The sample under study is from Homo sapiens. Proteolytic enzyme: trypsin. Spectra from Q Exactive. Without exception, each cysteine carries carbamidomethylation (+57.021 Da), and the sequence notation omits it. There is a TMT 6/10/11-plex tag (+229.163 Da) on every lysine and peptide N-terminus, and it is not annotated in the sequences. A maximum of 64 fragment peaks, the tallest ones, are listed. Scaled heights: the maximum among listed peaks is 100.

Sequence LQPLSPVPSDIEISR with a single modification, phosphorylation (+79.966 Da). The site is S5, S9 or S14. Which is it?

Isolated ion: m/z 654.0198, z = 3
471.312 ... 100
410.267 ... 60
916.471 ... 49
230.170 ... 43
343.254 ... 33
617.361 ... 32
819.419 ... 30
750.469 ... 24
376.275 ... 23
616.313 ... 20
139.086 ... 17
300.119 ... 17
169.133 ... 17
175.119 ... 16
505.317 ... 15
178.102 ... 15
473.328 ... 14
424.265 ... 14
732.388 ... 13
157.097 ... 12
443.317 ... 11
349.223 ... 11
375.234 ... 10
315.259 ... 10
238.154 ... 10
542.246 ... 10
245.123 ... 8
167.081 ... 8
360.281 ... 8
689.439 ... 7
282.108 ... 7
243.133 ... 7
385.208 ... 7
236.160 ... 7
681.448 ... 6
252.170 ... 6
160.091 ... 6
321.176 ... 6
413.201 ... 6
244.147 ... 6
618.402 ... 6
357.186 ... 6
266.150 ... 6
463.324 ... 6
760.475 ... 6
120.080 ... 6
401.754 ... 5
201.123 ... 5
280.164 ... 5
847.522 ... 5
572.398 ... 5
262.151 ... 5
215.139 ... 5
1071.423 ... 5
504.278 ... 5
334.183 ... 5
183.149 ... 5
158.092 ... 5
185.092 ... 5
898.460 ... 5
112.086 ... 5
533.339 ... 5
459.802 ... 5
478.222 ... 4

It is S5, and not S9, that fits y7 at 819.419 and y8 at 916.471. ion(s): y5 at 617.361, y7 at 819.419 and y8 at 916.471 | fits: S5 | does not fit: S14. S5 is the site: LQPLS(+79.97)PVPSDIEISR.

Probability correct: 99%
Ion assignments:
175.119,y1
262.151,y2
375.234,y3
504.278,y4
617.361,y5
732.388,y6
819.419,y7
916.471,y8
343.254,b1
471.312,b2
681.448,b4
158.092,y1-NH3
245.123,y2-NH3
898.460,y8-H2O
750.469,b5-H3PO4
847.522,b6-H3PO4
315.259,a1
443.317,a2
157.097,PS-CO internal
167.081,PS-H2O internal
185.092,PS internal
201.123,IS internal
215.139,IE-CO internal
243.133,IE internal
282.108,PSD-H2O internal
300.119,PSD internal
413.201,PSDI internal
542.246,PSDIE internal
112.086,Imm-R-NH3
230.170,whole tag